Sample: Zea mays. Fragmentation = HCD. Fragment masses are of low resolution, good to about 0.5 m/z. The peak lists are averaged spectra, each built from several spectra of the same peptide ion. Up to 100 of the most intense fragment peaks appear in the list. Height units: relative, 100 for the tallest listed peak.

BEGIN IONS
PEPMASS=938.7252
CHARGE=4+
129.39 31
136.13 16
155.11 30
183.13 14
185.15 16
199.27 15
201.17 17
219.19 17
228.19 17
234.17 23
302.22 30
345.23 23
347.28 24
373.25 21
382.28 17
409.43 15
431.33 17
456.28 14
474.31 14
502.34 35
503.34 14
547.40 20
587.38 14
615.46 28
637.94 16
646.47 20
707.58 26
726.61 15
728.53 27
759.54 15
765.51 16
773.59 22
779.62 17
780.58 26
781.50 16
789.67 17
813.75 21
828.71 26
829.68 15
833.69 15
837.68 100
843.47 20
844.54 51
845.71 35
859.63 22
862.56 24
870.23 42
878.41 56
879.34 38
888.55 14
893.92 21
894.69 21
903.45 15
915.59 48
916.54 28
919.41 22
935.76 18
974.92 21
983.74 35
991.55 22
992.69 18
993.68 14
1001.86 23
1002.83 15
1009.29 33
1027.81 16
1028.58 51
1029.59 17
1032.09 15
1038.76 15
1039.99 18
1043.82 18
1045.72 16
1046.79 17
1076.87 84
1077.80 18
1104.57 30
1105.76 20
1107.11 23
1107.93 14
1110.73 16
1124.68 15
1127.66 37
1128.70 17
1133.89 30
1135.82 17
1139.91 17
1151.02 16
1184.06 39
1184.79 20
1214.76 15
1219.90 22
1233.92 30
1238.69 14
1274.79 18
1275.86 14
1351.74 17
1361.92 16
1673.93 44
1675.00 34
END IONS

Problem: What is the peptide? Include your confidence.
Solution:
1) PGFAELIDFNPIHATDVQLPSGGTFVIAHC[Carbamidomethyl]LAESK | 99%

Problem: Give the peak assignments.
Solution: b(2) at 155.11, y(2) at 234.17, b(3) at 302.22, y(3)-H2O or a(4) at 345.23, b(4) at 373.25, a(5) at 474.31, b(5) at 502.34, b(5) 13C at 503.34, y(5) at 547.40, a(6) at 587.38, b(6) at 615.46, y(11)²⁺ at 637.94, y(6) at 707.58, b(13)²⁺ at 726.61, b(7) at 728.53, y(23)³⁺ at 813.75, y(16)²⁺ at 837.68, b(8) at 843.47, y(7) at 844.54, y(7) 13C at 845.71, b(16)²⁺ at 870.23, y(17)²⁺ at 893.92, y(8) at 915.59, y(8) 13C at 916.54, b(18)²⁺ at 983.74, y(28)³⁺ at 1009.29, y(9) at 1028.58, y(9) 13C at 1029.59, b(10) at 1104.57, b(10) 13C at 1105.76, y(10) at 1127.66, y(10) 13C at 1128.70, y(22)²⁺ or y(32)³⁺ at 1151.02, y(23)²⁺ at 1219.90, y(11) at 1274.79, y(11) 13C at 1275.86, y(16) at 1673.93, y(16) 13C at 1675.00

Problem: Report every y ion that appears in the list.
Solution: y2, y5, y6, y7, y8, y9, y10, y11, y16, y17, y23 and y28.

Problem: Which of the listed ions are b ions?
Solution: b2, b3, b4, b5, b6, b7, b8, b10, b13, b16 and b18.

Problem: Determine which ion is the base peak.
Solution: What appears at m/z 837.68 is y(16)²⁺, namely the last 16 residues (PSGGTFVIAHCLAESK), charge 2+.

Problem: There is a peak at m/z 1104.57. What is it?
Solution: m/z 1104.57: b(10), the first 10 residues (PGFAELIDFN), charge 1+.